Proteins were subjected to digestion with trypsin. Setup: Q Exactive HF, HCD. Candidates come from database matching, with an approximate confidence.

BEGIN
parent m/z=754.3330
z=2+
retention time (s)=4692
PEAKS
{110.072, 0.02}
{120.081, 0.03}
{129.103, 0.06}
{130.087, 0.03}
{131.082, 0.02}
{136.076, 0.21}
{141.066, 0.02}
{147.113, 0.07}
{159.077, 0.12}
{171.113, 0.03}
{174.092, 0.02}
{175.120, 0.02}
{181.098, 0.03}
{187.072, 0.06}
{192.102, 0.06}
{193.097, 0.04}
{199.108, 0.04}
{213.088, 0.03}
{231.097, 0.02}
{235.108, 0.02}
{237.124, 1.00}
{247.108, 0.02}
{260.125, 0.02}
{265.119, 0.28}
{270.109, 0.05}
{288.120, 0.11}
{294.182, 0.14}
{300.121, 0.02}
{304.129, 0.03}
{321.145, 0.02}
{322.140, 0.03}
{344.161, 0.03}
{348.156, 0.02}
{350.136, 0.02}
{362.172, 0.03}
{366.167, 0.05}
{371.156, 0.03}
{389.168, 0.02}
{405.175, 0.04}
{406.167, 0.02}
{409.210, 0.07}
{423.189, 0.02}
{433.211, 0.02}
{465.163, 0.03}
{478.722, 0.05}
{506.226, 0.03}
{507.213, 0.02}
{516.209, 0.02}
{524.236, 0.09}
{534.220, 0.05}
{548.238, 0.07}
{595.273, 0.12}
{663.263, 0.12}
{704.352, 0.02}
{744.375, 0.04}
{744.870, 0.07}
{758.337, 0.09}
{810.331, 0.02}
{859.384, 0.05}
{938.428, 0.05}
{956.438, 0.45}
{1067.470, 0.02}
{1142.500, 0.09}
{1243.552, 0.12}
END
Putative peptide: TYTGEPTYADDFK [99%]
Precursor error: -0.0 ppm
Bonds covered: 11 of 12
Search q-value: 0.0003
Neutral mass: 1506.651 Da
Peptide ends: one end was not made by the enzyme
Residues the ladder does not order: T1-Y2
Interpreted peaks: 147.113 [y1], 294.182 [y2], 409.210 [y3], 524.236 [y4], 595.273 [y5], 758.337 [y6], 859.384 [y7], 956.438 [y8], 478.722 [y8²⁺], 1142.500 [y10], 1243.552 [y11], 265.119 [b2], 366.167 [b3], 423.189 [b4], 129.103 [y1-H2O], 130.087 [y1-NH3], 506.226 [y4-H2O], 507.213 [y4-NH3], 371.156 [y6-NH3²⁺], 938.428 [y8-H2O], 1067.470 [y9-H2O], 247.108 [b2-H2O], 348.156 [b3-H2O], 405.175 [b4-H2O], 534.220 [b5-H2O], 237.124 [a2], 131.082 [internal TG-CO], 141.066 [internal TG-H2O], 159.077 [internal TG], 171.113 [internal PT-CO], 181.098 [internal PT-H2O], 187.072 [internal GE], 199.108 [internal PT], 235.108 [internal YA], 270.109 [internal TGE-H2O], 288.120 [internal TGE], 304.129 [internal YTG-H2O], 322.140 [internal YTG], 344.161 [internal PTY-H2O], 350.136 [internal YAD], 362.172 [internal PTY], 433.211 [internal PTYA], 465.163 [internal YADD], 548.238 [internal PTYAD], 663.263 [internal PTYADD], 120.081 [F immonium], 136.076 [Y immonium]